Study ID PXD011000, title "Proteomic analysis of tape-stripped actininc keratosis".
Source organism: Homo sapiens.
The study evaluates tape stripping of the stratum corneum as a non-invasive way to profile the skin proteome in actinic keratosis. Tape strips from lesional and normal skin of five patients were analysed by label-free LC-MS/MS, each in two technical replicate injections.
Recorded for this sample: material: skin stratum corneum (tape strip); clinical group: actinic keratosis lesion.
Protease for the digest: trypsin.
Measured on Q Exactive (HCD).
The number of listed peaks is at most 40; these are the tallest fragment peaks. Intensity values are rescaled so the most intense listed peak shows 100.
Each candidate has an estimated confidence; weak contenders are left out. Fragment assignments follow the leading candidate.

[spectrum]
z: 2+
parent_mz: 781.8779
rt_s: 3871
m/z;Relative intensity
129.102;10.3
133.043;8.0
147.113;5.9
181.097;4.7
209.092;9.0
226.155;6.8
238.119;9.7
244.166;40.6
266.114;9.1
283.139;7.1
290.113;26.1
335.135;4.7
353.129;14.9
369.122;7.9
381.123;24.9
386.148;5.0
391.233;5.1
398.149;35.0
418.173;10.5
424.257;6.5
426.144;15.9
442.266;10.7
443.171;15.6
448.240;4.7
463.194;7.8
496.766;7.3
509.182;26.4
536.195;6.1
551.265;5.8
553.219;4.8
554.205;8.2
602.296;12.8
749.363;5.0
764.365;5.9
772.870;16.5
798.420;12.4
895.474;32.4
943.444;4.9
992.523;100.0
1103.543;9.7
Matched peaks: y1 +K 147.113, y2 +P 244.166, y4 +PT 442.266, y5 +C(cam) 602.296, y7 +PV 798.420, y8 +P 895.474, y8++ 448.240, y9 +P 992.523, y9++ 496.766, b2 +(cam)-QP 283.139, b3 +C(cam) 443.171, y1-H2O 129.102, y2-H2O 226.155, y4-H2O 424.257, b2-NH3 266.114, b3-NH3 426.144, b4-H2O 553.219, b4-NH3 554.205, b8-H2O 943.444, precursor-H2O++ 772.870, int(PC(cam)Q) 386.148, int(PPPV) 391.233, int(PPPVC(cam)) 551.265, imm(C(cam)) 133.043
Top candidate: (cam)-QPC(cam)QPPPVC(cam)PTPK
Confidence: 0.35
Measured neutral mass: 1561.741 Da